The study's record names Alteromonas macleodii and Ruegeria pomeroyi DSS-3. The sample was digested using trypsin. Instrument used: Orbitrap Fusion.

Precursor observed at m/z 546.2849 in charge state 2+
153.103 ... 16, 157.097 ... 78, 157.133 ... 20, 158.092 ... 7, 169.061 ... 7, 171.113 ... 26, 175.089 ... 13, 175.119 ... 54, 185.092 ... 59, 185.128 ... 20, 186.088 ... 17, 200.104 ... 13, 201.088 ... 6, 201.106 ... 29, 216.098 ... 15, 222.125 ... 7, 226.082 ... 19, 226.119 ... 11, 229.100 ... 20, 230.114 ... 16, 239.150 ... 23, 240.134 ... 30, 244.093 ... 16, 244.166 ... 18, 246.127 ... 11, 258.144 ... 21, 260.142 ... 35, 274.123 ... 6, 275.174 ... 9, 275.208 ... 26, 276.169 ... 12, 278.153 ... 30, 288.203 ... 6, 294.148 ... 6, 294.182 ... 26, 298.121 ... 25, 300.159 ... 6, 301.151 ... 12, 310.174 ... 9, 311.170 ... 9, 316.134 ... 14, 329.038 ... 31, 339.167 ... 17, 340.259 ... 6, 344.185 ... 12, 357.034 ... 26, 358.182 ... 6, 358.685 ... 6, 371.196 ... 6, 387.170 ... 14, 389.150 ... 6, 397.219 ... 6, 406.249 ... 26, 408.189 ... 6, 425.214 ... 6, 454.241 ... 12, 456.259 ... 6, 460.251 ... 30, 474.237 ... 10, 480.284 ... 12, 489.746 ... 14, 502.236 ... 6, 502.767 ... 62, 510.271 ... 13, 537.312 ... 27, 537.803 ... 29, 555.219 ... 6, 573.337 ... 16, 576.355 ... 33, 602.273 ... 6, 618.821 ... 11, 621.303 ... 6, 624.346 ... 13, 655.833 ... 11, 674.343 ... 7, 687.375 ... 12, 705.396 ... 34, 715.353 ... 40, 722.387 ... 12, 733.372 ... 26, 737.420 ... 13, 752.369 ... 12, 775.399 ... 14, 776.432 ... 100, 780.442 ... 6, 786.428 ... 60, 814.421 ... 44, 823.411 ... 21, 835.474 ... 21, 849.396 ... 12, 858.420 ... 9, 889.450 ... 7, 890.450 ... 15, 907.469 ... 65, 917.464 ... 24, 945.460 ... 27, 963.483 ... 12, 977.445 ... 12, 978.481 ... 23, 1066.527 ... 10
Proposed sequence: SPMAEGIMKK
How sure: 99%
Lower-ranked matches: n/a
Modified residues: none; Formula: C46H82N12O14S2; Calculated monoisotopic mass: 1090.5515 Da; Precursor mass error: +3.4 ppm; Cleavages seen: 8 of 9; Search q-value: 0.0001; Source protein: Arsenate reductase (arsC-2, Q5LLF4); Species: Ruegeria pomeroyi
Peaks accounted for:
275.21  y_2
406.25  y_3
576.36  y_5
705.40  y_6
776.43  y_7
907.47  y_8
454.24  y_8^2
502.77  y_9^2
185.09  b_2
316.13  b_3
387.17  b_4
945.46  b_9
890.45  y_8-17
298.12  b_3-18
555.22  b_6-18
157.10  a_2
917.46  a_9
389.15  int(MAEG)
Apparently also in the isolation window: VATQAVDKANQYATR/3 at m/z 545.95, with b_2 171.11, y_1 175.12, y_2 276.17, y_4 510.27, y_6 752.37, y_7 823.41, y_9 1066.53